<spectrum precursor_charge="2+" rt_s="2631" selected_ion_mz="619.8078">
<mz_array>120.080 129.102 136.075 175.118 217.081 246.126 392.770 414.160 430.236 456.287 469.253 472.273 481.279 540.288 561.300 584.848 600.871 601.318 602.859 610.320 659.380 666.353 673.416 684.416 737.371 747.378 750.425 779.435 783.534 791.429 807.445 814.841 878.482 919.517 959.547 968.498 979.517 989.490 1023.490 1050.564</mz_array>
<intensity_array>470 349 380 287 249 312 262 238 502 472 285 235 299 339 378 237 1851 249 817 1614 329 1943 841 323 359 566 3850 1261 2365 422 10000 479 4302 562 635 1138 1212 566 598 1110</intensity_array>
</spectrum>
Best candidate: SGDTAGPLAFFR, high, 99%
Modified residues: none
Elemental formula: C56H83N15O17
Calculated mass: 1237.6091 Da
Bonds covered: 6 of 11
Stretches of unproven order: S1-T4, P7-L8
Annotation:
imm F	120.08
y1	175.12
DT internal	217.08
b5-H2O	414.16
y3	469.25
y4	540.29
y6	750.43
y7	807.45
y8	878.48

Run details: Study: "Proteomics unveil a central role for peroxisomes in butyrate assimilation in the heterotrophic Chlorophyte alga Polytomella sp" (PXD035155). This sample is of Polytomella sp. SAG 198.80 origin. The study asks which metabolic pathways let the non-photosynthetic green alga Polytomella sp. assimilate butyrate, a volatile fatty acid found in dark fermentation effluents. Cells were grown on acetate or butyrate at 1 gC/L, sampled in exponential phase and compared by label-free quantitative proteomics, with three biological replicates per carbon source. Proteolysis was carried out with trypsin. Spectrometer: Q Exactive HF.